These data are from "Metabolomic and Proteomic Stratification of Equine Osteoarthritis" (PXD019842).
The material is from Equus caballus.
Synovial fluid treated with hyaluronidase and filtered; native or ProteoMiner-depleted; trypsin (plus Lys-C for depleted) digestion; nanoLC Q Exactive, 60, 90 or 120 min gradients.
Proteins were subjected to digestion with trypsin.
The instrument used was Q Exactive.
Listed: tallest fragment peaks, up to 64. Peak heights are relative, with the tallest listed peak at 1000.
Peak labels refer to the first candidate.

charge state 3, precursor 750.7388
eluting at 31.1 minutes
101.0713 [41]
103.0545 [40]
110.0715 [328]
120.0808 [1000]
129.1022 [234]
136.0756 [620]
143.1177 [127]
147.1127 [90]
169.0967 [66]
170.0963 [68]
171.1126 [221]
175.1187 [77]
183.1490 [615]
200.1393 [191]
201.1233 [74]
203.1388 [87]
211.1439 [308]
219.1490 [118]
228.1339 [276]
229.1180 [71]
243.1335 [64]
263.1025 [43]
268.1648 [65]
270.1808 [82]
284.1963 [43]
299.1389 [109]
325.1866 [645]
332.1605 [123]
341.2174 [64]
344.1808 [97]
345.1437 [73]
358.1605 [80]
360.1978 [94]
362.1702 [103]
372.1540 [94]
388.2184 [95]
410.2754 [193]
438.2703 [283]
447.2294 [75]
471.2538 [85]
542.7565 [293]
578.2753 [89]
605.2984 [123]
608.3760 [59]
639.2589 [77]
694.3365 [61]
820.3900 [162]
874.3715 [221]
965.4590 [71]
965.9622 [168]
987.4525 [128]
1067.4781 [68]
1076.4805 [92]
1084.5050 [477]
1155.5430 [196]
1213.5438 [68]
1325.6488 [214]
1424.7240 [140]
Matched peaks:
| m/z | ion |
|---|---|
| 147.1127 | y1 +K |
| 388.2184 | y4 +PSG |
| 171.1126 | b1 +[Carbamidomethyl]-L |
| 228.1339 | b2 +G |
| 341.2174 | b3 +L |
| 438.2703 | b4 +P |
| 129.1022 | y1-H2O |
| 143.1177 | a1 |
| 200.1393 | a2 |
| 410.2754 | a4 |
Peptide: [Carbamidomethyl]-LGLPINIVGLAPLC[Carbamidomethyl]ENMPSGK
ID confidence: 40%
Neutral mass: 2249.195 Da